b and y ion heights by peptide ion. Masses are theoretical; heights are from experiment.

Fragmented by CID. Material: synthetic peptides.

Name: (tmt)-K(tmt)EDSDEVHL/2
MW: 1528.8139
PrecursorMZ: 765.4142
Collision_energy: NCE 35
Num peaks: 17
269.161 130 y2
368.229 30 y3
497.272 60 y4
517.282 250 b5^2
581.803 340 b6^2
587.428 30 b1
612.299 10 y5
631.337 569 b7^2
699.331 999 y6
716.471 60 b2
814.358 30 y7
831.498 350 b3
918.530 10 b4
943.400 20 y8
1033.557 260 b5
1162.599 180 b6
1261.668 470 b7

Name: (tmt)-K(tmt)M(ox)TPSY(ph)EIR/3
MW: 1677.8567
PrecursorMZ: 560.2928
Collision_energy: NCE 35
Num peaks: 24
175.119 619 y1
288.203 759 y2
294.218 240 b1^2
330.641 50 y4^2
367.735 230 b2^2
374.157 20 y5^2
417.246 40 y3
418.259 390 b3^2
422.684 60 y6^2
466.786 30 b4^2
473.208 110 y7^2
510.302 170 b5^2
546.725 380 y8^2
587.428 110 b1
631.816 150 b6^2
660.275 60 y4
696.338 999 b7^2
734.464 60 b2
747.307 90 y5
752.880 959 b8^2
835.511 50 b3
844.360 659 y6
945.408 440 y7
1092.443 30 y8

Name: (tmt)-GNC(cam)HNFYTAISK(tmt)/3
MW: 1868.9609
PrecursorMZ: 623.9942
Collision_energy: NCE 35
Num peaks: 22
349.666 60 b4^2
376.276 360 y1
406.687 490 b5^2
463.308 999 y2
480.221 829 b6^2
529.808 20 y7^2
561.265 579 b3
576.392 649 y3
586.829 20 y8^2
612.277 569 b8^2
647.429 899 y4
655.359 10 y9^2
698.324 80 b4
704.337 679 b10^2
735.374 10 y10^2
747.854 240 b11^2
748.477 639 y5
812.367 50 b5
911.540 260 y6
959.435 30 b6
1058.608 60 y7
1172.651 10 y8

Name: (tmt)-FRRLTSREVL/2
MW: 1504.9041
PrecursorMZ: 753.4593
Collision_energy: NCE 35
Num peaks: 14
452.290 33 b5^2
487.293 50 y8^2
516.314 83 y4
533.340 67 b2
565.344 233 y9^2
573.857 999 b7^2
603.346 33 y5
638.378 166 b8^2
687.912 316 b9^2
689.441 133 b3
704.394 50 y6
817.478 67 y7
903.573 33 b5
973.579 117 y8

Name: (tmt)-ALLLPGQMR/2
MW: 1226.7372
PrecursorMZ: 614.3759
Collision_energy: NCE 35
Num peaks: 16
175.119 30 y1
301.207 380 b1
306.159 20 y2
414.291 579 b2
434.218 10 y3
491.239 30 y4
527.375 999 b3
588.292 779 y5
640.460 989 b4
701.376 400 y6
737.512 20 b5
794.534 60 b6
814.460 470 y7
922.592 150 b7
927.544 420 y8
1053.633 90 b8

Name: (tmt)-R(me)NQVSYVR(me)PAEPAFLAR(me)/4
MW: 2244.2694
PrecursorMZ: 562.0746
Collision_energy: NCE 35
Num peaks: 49
189.135 70 y1
200.647 10 b1^2
257.669 40 b2^2
260.172 30 y2
321.698 50 b3^2
344.711 100 y6^2
371.232 40 b4^2
373.256 60 y3
400.287 40 b1
414.748 50 b5^2
420.917 160 b8^3
444.751 20 y8^2
453.268 20 b9^3
473.270 10 y12^3
476.947 50 b10^3
493.277 40 y9^2
496.280 150 b6^2
514.330 150 b2
520.324 999 y4
535.303 40 y14^3
545.814 130 b7^2
552.312 50 b12^3
575.991 200 b13^3
578.335 40 y10^2
591.361 90 y5
616.004 170 y16^3
625.014 420 b14^3
627.870 70 y11^2
642.388 20 b3
662.709 170 b15^3
686.388 80 b16^3
688.414 509 y6
709.401 140 y12^2
714.917 10 b10^2
741.457 30 b4
752.917 539 y13^2
779.439 90 b11^2
802.451 100 y14^2
817.457 60 y7
828.489 20 b5
863.484 290 b13^2
866.481 60 y15^2
888.494 30 y8
923.502 90 y16^2
937.018 360 b14^2
985.547 100 y9
991.552 10 b6
993.560 60 b15^2
1090.621 10 b7

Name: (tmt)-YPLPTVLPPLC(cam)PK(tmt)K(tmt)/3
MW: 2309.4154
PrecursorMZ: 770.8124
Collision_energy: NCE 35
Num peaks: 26
376.276 20 y1
393.234 230 b1
415.797 50 y3^2
490.286 40 b2
495.812 90 y4^2
552.354 30 y5^2
600.881 80 y6^2
603.370 230 b3
649.407 999 y7^2
705.949 140 y8^2
755.483 10 y9^2
801.471 70 b5
830.586 140 y3
854.533 130 y11^2
900.539 180 b6
911.075 10 y12^2
959.602 150 y13^2
968.081 20 b13^2
990.617 70 y4
1013.623 440 b7
1103.701 20 y5
1200.754 120 y6
1297.807 440 y7
1320.813 20 b10
1410.891 40 y8
1480.844 10 b11

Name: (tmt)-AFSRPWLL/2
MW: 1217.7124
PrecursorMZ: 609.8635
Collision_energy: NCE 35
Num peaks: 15
245.186 83 y2
301.207 375 b1
346.208 375 b4^2
386.229 291 y6^2
394.734 83 b5^2
448.276 291 b2
487.774 500 b6^2
528.318 333 y4
535.308 624 b3
544.316 999 b7^2
684.419 42 y5
691.409 541 b4
771.451 333 y6
918.520 541 y7
974.541 83 b6

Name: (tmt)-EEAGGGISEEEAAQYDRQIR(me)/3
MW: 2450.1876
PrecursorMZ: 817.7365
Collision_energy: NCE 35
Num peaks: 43
293.693 809 y4^2
302.219 40 y2
351.206 30 y5^2
359.213 210 b1
430.277 90 y3
432.738 30 y6^2
488.255 380 b2
496.767 30 y7^2
532.286 50 y8^2
559.292 250 b3
567.804 719 y9^2
586.378 210 y4
616.314 120 b4
632.326 460 y10^2
673.335 180 b5
696.847 270 y11^2
701.405 10 y5
730.357 699 b6
761.368 40 y12^2
804.884 90 y13^2
843.441 739 b7
861.426 70 y14^2
864.469 10 y6
889.937 90 y15^2
918.448 230 y16^2
930.473 240 b8
946.958 240 y17^2
982.477 959 y18^2
992.527 20 y7
1011.466 270 b17^2
1046.998 549 y19^2
1059.516 380 b9
1063.564 20 y8
1075.495 819 b18^2
1132.037 999 b19^2
1134.601 60 y9
1188.558 280 b10
1263.644 20 y10
1317.601 250 b11
1388.638 80 b12
1459.675 60 b13
1587.734 30 b14
1865.824 320 b16

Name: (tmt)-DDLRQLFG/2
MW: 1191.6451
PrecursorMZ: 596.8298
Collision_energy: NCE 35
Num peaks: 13
223.108 30 y2
345.197 130 b1
365.208 120 b4^2
429.238 90 b5^2
460.224 999 b2
485.780 110 b6^2
559.314 140 b7^2
573.308 70 b3
620.352 20 y5
729.409 50 b4
733.436 999 y6
848.462 110 y7
970.552 10 b6

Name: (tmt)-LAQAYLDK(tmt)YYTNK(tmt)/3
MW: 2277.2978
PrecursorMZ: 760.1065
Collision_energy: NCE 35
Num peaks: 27
343.254 70 b1
376.276 210 y1
377.718 30 y4^2
414.291 60 b2
490.319 240 y2
542.350 80 b3
591.366 80 y3
613.387 70 b4
637.879 999 y6^2
681.413 150 b8^2
695.393 80 y7^2
751.935 20 y8^2
762.945 20 b9^2
776.450 40 b5
833.466 40 y9^2
844.477 110 b10^2
868.985 60 y10^2
889.534 40 b6
895.000 30 b11^2
917.493 70 y5
933.014 50 y11^2
952.022 70 b12^2
968.533 260 y12^2
1004.561 350 b7
1274.751 20 y6
1361.819 20 b8
1389.778 10 y7

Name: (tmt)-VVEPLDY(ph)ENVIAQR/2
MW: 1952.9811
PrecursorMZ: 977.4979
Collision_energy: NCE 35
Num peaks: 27
303.178 20 y2
329.239 240 b1
374.215 100 y3
428.307 330 b2
487.299 130 y4
557.350 769 b3
586.367 50 y5
654.402 20 b4
699.327 50 y11^2
700.410 170 y6
767.486 100 b5
813.382 10 y13^2
829.453 30 y7
882.513 629 b6
1072.482 599 y8
1125.543 40 b7
1187.509 120 y9
1254.586 70 b8
1300.593 80 y10
1368.629 60 b9
1397.646 999 y11
1467.697 130 b10
1526.689 70 y12
1580.781 140 b11
1625.757 240 y13
1651.818 40 b12
1779.877 60 b13

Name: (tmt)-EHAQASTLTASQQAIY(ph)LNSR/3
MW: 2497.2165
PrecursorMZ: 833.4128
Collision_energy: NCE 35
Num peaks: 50
248.639 20 b2^2
262.151 20 y2
348.187 40 b4^2
359.213 30 b1
376.194 140 y3
383.706 60 b5^2
427.222 20 b6^2
458.718 10 y7^2
477.746 40 b7^2
489.278 210 y4
496.272 20 b2
522.747 30 y8^2
534.288 70 b8^2
567.309 30 b3
584.812 80 b9^2
586.777 20 y9^2
620.330 70 b10^2
630.293 30 y10^2
663.846 140 b11^2
665.811 20 y11^2
695.367 40 b4
716.335 90 y12^2
727.875 220 b12^2
732.308 509 y5
766.405 90 b5
772.877 90 y13^2
791.905 999 b13^2
823.401 20 y14^2
845.392 240 y6
853.437 30 b6
883.965 759 b15^2
902.435 20 y16^2
916.429 410 y7
954.484 50 b7
966.465 20 y17^2
1005.480 599 b16^2
1044.487 90 y8
1062.022 290 b17^2
1067.568 90 b8
1070.513 10 y19^2
1119.044 140 b18^2
1162.560 80 b19^2
1168.616 50 b9
1172.546 50 y9
1239.653 50 b10
1259.578 140 y10
1326.685 20 b11
1330.615 50 y11
1431.663 30 y12
1454.744 20 b12